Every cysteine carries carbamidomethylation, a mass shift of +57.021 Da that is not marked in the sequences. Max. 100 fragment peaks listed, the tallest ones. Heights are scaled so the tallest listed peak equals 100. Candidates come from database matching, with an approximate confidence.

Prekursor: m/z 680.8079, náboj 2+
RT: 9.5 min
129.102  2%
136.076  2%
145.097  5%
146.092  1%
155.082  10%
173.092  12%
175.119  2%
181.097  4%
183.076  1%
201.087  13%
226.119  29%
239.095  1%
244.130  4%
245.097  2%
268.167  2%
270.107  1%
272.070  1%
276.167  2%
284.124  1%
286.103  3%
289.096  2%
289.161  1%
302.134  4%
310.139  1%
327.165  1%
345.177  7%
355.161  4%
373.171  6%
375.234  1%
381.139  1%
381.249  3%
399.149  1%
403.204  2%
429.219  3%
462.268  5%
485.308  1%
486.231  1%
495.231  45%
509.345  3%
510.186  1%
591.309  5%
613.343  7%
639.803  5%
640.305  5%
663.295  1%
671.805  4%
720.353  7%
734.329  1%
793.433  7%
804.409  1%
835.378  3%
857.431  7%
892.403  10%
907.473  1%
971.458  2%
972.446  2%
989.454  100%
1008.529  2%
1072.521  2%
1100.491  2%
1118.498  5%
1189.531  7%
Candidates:
* QCTNPM[+15.9949]PLNGGR [very likely, 90%]
Modified residues: oxidation on M6
Precursor error: -0.8 ppm
Explained intensity: 11%
Cleavages seen: 6 of 11
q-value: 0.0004
Fragment annotation:
y1 175.119
b2-NH3 272.070
b2 289.096
y3 289.161
y4 403.204
y8^2 429.219
y6 613.343
p-H2O^2 671.805
y8-CH4SO 793.433
y8 857.431
y9-CH4SO 907.473
y10-CH4SO 1008.529
y10 1072.521

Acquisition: Enzymatic digestion was performed using trypsin. MS2 fragmentation method: HCD.